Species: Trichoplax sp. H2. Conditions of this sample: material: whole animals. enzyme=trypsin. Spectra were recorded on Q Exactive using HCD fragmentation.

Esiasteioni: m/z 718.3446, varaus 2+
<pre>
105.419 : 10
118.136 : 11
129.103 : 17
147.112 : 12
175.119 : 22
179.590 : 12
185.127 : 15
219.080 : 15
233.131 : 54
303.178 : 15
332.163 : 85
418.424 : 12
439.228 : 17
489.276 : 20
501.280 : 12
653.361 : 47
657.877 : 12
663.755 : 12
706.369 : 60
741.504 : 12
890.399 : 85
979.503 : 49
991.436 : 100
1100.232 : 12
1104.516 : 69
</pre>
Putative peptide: IAM(+15.99)LTGNDDSVQR
ID confidence: 99%
Runners-up: none
PTMs: oxidation on M3
Molecular formula: C57H98N18O23S
Calculated mass: 1434.6773 Da
Matched intensity: 60%
Backbone bonds with an ion: 7 of 12
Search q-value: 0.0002
Source protein: K Homology domain-containing protein (TRIADDRAFT_53440, B3RP85)
Location: 338-350
Order not fixed by the main ion series: I1-A2, G6-D9, S10-V11
What each peak is: 991.44 y9+; 890.40 y8+; 332.16 b3+; 1104.52 y10+; 653.36 b7-CH4SO+; 175.12 y1+; 489.28 y4+; 219.08 int. AM(+15.99); 185.13 b2+; 303.18 y2+